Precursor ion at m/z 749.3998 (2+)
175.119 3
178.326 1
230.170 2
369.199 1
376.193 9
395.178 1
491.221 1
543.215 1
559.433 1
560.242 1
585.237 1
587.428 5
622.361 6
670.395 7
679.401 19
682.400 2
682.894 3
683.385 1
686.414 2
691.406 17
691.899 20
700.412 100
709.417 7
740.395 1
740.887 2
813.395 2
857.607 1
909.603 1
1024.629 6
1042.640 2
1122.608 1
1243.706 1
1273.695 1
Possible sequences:
  [TMT6plex]-K[TMT6plex]PRS[Phospho]DGGSR 0.99
Elemental formula: C53[13C]8H107N18[15N]2O21P | Calculated mass: 1496.7866 Da | Explained intensity: 58% | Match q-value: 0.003 | Protein match: Titin (Ttn, A2ASS6) | Position in protein: 21695-21703 | Organism: Mus musculus | Neutral mass: 1496.785 Da
Peak annotations: y1 (175.119), y4 (376.193), y5 (491.221), b1 (587.428), b5 (1122.608), y6-98 (560.242), y8-98 (813.395), b4-98 (909.603), b5-98 (1024.629), a1 (559.433), parent-98^2 (700.412), parent-18^2 (740.395), parent-17^2 (740.887), cleaved tag (230.170)

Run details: The sample was obtained from Mus musculus. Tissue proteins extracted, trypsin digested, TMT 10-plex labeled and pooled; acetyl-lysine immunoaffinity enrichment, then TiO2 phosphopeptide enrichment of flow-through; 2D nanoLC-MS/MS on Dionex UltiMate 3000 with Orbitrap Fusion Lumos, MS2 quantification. Experimental condition: strain: C57BL/6J; material: quadriceps muscle; extract: TiO2 phosphopeptide enrichment (acetyl-lysine flow-through); sex: female; mixed groups: young, aged, aged + Corylin, pooled reference. Enzyme: trypsin. The measurements were made on Orbitrap Fusion Lumos.